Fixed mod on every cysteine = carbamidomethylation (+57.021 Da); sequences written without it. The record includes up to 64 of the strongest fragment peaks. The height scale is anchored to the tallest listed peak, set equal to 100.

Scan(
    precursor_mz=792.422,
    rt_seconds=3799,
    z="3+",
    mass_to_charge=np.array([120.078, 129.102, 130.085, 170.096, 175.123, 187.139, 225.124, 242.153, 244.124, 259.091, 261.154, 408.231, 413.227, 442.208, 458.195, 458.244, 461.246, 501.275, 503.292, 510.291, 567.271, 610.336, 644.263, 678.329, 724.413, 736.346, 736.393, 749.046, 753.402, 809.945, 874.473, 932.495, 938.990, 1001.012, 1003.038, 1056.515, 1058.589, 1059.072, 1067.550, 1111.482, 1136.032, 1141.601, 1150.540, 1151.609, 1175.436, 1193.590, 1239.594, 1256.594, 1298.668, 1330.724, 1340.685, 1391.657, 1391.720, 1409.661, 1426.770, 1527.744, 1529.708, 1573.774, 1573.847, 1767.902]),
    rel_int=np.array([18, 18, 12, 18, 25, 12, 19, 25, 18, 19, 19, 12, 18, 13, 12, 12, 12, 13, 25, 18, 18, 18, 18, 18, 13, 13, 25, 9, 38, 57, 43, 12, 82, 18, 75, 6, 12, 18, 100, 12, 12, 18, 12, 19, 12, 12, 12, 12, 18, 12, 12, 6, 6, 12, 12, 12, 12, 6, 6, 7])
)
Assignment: LQEKEELSALNDRLAVYIDR
Confidence: 90%
Backbone bonds with an ion: 9 of 19; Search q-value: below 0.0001; Residues the ladder does not order: L1-Q2, S8-L10, N11-D12, R13-L14, A15-R20
Fragment annotation: 736.39 y6, 503.29 y8^2, 753.40 y13^2, 809.95 y14^2, 874.47 y15^2, 938.99 y16^2, 1003.04 y17^2, 1067.55 y18^2, 242.15 b2, 1141.60 b10, 225.12 b2-NH3, 259.09 EE internal

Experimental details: The sample originates from Cyprinus carpio. The study examines how common carp skin mucus proteins change after exposure to the ciliate parasite Ichthyophthirius multifiliis. Fish were exposed by cohabitation with naturally infected gourami, and their skin mucus was sampled at 1 and 9 days post-exposure, alongside non-exposed controls (3 fish per group). Mucus solubilized in urea/thiourea/CHAPS lysis buffer, sonicated; 1D SDS-PAGE, silver staining, in-gel trypsin digestion; nano-LC on a 25 cm PepMap C18 column, TripleTOF 5600+ with IDA library runs and SWATH quantification. Experimental condition: material: skin mucus; treatment: Ichthyophthirius multifiliis exposure by cohabitation; time: 1 day post-exposure; group: exposed 1 day. Cleaved with trypsin. Instrument of acquisition: TripleTOF 5600.